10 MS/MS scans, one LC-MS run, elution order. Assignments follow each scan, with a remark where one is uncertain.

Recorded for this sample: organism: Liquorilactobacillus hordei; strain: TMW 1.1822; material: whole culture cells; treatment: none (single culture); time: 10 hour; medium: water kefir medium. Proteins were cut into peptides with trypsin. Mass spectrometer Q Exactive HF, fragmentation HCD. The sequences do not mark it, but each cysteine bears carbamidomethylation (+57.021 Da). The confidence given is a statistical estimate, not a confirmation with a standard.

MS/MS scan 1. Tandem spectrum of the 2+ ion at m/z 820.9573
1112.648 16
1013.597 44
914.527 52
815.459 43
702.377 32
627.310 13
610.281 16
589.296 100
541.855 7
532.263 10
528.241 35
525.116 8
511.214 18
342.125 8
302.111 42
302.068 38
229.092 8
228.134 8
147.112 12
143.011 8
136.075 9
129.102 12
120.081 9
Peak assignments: 129.10 y1-H2O, 147.11 y1, 229.09 internal-NN, 511.21 b5-NH3, 528.24 b5, 589.30 y7, 610.28 b6-NH3, 627.31 b6, 702.38 y8, 815.46 y9, 914.53 y10, 1013.60 y11
Best candidate: VANNEVVVLIGPSGSGK with an M+1 precursor (0.99)

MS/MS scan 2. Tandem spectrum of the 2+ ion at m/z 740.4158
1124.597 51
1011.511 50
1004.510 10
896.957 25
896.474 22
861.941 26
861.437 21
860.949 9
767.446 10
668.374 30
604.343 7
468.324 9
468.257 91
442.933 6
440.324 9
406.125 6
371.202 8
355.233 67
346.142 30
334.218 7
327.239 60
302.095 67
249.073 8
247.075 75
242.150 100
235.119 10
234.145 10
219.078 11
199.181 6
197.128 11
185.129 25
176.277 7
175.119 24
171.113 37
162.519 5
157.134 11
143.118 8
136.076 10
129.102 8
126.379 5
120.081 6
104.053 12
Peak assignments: 129.10 y1-H2O, 143.12 a2, 157.13 internal-AI-CO, 171.11 b2, 185.13 internal-AI, 234.15 y2, 235.12 internal-PH, 242.15 b3, 327.24 a4, 355.23 b4, 371.20 y3, 440.32 a5, 468.26 y4, 468.32 b5, 668.37 y6, 767.45 y7, 896.47 y8, 1011.51 y9, 1124.60 y10
Best candidate: LGAIIDEVSLPHSK with an M+1 precursor (0.99)
From protein: Glutamyl-tRNA(Gln) amidotransferase subunit A (gatA, A0A3Q8C8M1)

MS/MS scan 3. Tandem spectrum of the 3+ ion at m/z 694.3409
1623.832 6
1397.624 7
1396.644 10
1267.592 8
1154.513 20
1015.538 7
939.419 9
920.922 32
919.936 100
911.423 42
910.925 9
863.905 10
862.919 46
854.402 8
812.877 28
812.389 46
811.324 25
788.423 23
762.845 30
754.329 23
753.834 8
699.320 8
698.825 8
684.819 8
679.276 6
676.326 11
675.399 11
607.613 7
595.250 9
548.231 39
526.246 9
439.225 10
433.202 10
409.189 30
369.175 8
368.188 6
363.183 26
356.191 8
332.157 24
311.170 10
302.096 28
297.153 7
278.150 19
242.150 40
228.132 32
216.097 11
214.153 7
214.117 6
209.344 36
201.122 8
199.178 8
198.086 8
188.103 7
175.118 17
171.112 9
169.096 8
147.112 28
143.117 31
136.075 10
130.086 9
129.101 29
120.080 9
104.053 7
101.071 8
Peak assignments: 101.07 a2, 104.05 Imm-M, 129.10 y1-H2O, 130.09 y1-NH3, 143.12 internal-GI-CO, 147.11 y1, 171.11 internal-GI, 188.10 internal-NT-CO, 198.09 internal-NT-H2O, 201.12 internal-TV, 214.15 a3, 216.10 internal-NT, 228.13 internal-IN, 242.15 b3, 278.15 y2, 356.19 b4, 409.19 y3, 439.23 b5-H2O, 595.25 y5, 698.83 y12²⁺, 699.32 y12²⁺+i, 753.83 y13-H2O²⁺, 754.33 y13-NH3²⁺, 762.85 y13²⁺, 811.32 y7, 812.39 y14²⁺, 854.40 y15-NH3²⁺, 862.92 y15²⁺, 910.93 y16-H2O²⁺, 911.42 y16-NH3²⁺, 919.94 y16²⁺, 939.42 y8, 1154.51 y10, 1267.59 y11, 1396.64 y12
Best candidate: AGINTVQELTNKSEADMMK with an M+1 precursor (0.99)

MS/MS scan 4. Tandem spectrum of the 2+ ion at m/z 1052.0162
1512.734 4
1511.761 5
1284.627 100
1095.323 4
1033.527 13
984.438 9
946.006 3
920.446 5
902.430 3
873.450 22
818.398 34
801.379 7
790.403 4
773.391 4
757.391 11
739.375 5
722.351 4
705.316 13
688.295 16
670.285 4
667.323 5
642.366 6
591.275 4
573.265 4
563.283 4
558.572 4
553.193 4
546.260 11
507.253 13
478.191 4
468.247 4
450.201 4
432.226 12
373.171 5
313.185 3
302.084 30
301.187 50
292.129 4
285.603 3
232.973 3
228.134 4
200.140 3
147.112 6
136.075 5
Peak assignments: 136.08 Imm-Y, 147.11 y1, 200.14 internal-LN-CO, 228.13 internal-LN, 292.13 b3, 301.19 y3, 432.23 y4, 450.20 a5, 478.19 b5, 563.28 a6, 573.27 b6-H2O, 591.28 b6, 688.30 b7-NH3, 705.32 b7, 790.40 a8, 801.38 b8-NH3, 818.40 b8, 873.45 y9, 1284.63 y13, 1511.76 y15
Best candidate: AGYGELNIPANEPGSSIMPGK with an M+1 precursor (0.90)
From protein: Fumarate hydratase class II (fumC, A0A3S6QLR6)

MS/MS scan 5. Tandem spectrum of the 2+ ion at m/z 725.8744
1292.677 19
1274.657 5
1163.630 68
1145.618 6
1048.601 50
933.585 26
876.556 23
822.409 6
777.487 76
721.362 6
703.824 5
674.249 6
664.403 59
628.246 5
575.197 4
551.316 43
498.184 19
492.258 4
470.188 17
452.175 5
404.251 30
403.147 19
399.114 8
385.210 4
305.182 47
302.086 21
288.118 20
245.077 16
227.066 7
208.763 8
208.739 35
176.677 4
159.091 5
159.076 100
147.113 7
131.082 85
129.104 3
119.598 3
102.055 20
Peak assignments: 102.06 Imm-E, 129.10 y1-H2O, 131.08 a2, 147.11 y1, 159.08 b2, 227.07 internal-ED-H2O, 245.08 internal-ED, 288.12 b3, 305.18 y3, 385.21 internal-N[Deamidated]GVI, 403.15 b4, 404.25 y4, 551.32 y5, 575.20 b6, 664.40 y6, 777.49 y7, 876.56 y8, 933.59 y9, 1048.60 y10, 1145.62 y11-H2O, 1163.63 y11, 1274.66 y12-H2O, 1292.68 y12
Best candidate: SAEDN[Deamidated]GVILFVGTK (0.99)
From protein: Small ribosomal subunit protein uS2 (rpsB, A0A3Q8CAP0)

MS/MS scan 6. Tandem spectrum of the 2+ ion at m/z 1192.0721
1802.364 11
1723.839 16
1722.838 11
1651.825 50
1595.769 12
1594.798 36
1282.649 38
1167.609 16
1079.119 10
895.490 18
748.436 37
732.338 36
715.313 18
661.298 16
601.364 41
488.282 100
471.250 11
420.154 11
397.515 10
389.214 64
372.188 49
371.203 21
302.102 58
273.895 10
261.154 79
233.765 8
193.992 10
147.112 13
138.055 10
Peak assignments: 147.11 y1, 261.15 y2, 371.20 y3-H2O, 372.19 y3-NH3, 389.21 y3, 420.15 internal-SM[Oxidation]AN, 471.25 y4-NH3, 488.28 y4, 601.36 y5, 661.30 b7, 715.31 b8-NH3, 732.34 b8, 748.44 y6, 895.49 y7, 1167.61 y10, 1282.65 y11, 1594.80 y14, 1651.83 y15, 1722.84 y16, 1723.84 y16+i
Best candidate: GALSM[Oxidation]ANAGPNTN[Deamidated]GSQFFIVQNK (0.95)
From protein: Peptidyl-prolyl cis-trans isomerase (BSQ49_08180, A0A3S6QV64)

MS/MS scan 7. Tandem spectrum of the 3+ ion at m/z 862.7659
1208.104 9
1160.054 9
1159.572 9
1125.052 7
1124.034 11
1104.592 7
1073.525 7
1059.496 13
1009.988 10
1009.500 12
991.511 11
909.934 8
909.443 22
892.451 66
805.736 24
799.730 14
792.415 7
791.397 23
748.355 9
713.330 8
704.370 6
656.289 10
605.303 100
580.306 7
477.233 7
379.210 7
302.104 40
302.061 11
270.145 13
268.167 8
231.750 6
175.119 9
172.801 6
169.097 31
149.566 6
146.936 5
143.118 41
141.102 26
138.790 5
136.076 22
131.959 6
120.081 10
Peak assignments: 120.08 Imm-F, 141.10 internal-PA-CO, 143.12 a2, 169.10 internal-PA, 175.12 y1, 268.17 b3, 270.15 internal-PAT, 379.21 y3, 605.30 y5, 704.37 y6, 791.40 y7, 805.74 y22³⁺, 892.45 y8, 909.44 y16²⁺, 991.51 y9, 1009.50 y18²⁺, 1073.53 y19²⁺, 1104.59 y10, 1124.03 y20²⁺, 1159.57 y21²⁺, 1208.10 y22²⁺
Best candidate: GLPATQTVWMSHGDLVTSVPEGFR with an M+1 precursor (0.99)
From protein: GMP synthase [glutamine-hydrolyzing] (guaA, A0A3S6QRI0)

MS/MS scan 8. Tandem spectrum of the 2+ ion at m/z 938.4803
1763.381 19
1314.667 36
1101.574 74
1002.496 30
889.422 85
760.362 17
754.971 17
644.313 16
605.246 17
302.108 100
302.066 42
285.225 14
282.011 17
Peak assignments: 889.42 y7, 1002.50 y8, 1101.57 y9, 1314.67 y11
Best candidate: ASASMINVVIPYYGYAR with an M+1 precursor (0.90)
From protein: Ribose-phosphate pyrophosphokinase (prs, A0A3Q8CSB6)

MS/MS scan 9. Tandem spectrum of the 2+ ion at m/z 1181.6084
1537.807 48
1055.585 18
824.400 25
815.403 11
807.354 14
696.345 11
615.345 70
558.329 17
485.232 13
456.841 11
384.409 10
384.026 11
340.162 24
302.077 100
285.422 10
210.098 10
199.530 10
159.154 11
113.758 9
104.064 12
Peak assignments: 340.16 internal-PNQ, 485.23 b5, 558.33 y6, 615.35 y7, 696.35 b7, 807.35 b8-NH3, 824.40 b8, 1537.81 y15
Best candidate: AGLQDPNQPLGTFM[Oxidation]FLGPTGVGK with an M+1 precursor (0.60)

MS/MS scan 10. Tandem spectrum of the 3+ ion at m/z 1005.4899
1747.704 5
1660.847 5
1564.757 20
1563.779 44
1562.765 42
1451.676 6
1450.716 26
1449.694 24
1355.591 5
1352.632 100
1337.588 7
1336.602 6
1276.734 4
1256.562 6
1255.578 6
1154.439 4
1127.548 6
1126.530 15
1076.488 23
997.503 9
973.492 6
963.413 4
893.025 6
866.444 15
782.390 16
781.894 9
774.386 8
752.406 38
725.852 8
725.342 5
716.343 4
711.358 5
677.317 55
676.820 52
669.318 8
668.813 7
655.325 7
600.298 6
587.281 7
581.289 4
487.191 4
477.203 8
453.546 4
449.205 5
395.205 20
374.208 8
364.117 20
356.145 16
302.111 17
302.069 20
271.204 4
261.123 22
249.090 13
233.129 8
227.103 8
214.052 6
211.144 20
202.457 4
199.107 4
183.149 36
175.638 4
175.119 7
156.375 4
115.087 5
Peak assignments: 175.12 y1, 183.15 internal-LP-CO, 199.11 internal-PE-CO, 211.14 internal-LP, 227.10 internal-PE, 233.13 internal-PY-CO, 249.09 b2, 261.12 internal-PY, 356.15 internal-PEE, 364.12 b3, 374.21 internal-LPY, 395.21 y3, 449.21 a4, 477.20 b4, 587.28 b11²⁺, 668.81 b12²⁺, 669.32 b12²⁺+i, 676.82 y11²⁺, 677.32 y11²⁺+i, 716.34 b13-H2O²⁺, 725.34 b13²⁺, 752.41 y6, 781.89 y13²⁺, 782.39 y13²⁺+i, 866.44 y7, 963.41 b9, 997.50 y8, 1076.49 b10, 1126.53 y9, 1255.58 y10, 1336.60 b12, 1352.63 y11, 1449.69 b13, 1562.77 y13, 1563.78 y13+i
Best candidate: TM[Oxidation]DIGGDKELPYLPLPEEMNPFLGYR with an M+3 precursor (0.99)
From protein: Phosphoenolpyruvate-protein phosphotransferase (BSQ49_08745, A0A3Q8CYZ1)